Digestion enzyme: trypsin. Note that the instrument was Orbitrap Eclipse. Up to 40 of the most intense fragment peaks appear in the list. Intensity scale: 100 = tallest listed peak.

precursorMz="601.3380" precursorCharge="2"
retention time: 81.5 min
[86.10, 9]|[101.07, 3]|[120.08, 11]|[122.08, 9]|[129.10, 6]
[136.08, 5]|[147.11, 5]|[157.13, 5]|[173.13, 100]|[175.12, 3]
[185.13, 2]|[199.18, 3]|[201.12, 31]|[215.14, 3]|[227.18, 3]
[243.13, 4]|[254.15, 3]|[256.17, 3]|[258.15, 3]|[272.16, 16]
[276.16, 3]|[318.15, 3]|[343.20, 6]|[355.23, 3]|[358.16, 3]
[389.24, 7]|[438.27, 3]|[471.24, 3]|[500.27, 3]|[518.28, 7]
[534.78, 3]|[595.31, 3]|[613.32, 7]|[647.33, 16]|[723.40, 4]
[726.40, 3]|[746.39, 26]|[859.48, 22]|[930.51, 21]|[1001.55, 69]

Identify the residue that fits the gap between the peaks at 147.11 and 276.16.
Observed 129.05, residue mass 129.04, matched to glutamate (E).

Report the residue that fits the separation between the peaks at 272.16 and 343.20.
It works out to 71.04, which fits alanine (A) (residue mass 71.04).

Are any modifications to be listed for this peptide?
No.

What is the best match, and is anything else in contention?
TVAALVEELEK [near certain]

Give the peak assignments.
86.10 imm(L/I), 129.10 y1-H2O, 147.11 y1, 157.13 AL-CO internal, 173.13 a2, 185.13 AL internal, 201.12 b2, 215.14 EL-CO internal, 243.13 EL internal, 254.15 b3-H2O, 256.17 AAL internal, 258.15 y2-H2O, 272.16 b3, 276.16 y2, 343.20 b4, 355.23 VAAL internal, 358.16 VEE internal, 389.24 y3, 438.27 b5-H2O, 471.24 LVEE internal, 500.27 y4-H2O, 518.28 y4, 647.33 y5, 746.39 y6, 859.48 y7, 930.51 y8, 1001.55 y9